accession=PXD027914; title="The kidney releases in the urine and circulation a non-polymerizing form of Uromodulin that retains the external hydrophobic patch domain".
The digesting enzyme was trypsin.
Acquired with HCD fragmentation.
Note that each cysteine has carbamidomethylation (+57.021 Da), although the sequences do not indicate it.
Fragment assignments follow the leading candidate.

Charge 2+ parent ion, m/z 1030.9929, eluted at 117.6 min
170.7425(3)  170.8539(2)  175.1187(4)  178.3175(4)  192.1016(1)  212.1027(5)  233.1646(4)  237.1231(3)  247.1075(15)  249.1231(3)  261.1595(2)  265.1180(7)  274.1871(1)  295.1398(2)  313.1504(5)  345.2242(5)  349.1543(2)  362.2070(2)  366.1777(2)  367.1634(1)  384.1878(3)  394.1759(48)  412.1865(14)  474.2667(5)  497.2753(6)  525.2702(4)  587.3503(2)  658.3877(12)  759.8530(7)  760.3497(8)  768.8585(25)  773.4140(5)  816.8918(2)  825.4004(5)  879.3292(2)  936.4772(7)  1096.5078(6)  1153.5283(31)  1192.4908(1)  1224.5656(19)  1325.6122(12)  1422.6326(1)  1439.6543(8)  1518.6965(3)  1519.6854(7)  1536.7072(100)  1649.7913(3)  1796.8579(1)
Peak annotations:
y1: 175.1187
int. PN: 212.1027
int. FL-CO: 233.1646
a2: 237.1231
b2-H2O: 247.1075
int. TF: 249.1231
int. FL: 261.1595
b2: 265.1180
y2: 274.1871
int. PNT-H2O: 295.1398
int. PNT: 313.1504
y3: 345.2242
int. TFL: 362.2070
a3: 384.1878
b3-H2O: 394.1759
b3: 412.1865
y4: 474.2667
a4: 497.2753
b4: 525.2702
y5: 587.3503
y6: 658.3877
y14-H2O^2: 759.8530
y14-NH3^2: 760.3497
y14^2: 768.8585
y7: 773.4140
y15-NH3^2: 816.8918
y15^2: 825.4004
y8: 936.4772
y9: 1096.5078
y10: 1153.5283
y11: 1224.5656
y12: 1325.6122
y13-NH3: 1422.6326
y13: 1439.6543
y14-H2O: 1518.6965
y14-NH3: 1519.6854
y14: 1536.7072
y15: 1649.7913
y16: 1796.8579
Possible peptides:
1. YTFLPNTAGCYDAIEAVR: 99%
Chemical formula: C92H137N23O29S; Theoretical neutral mass: 2059.9673 Da; Neutral mass: 2059.971 Da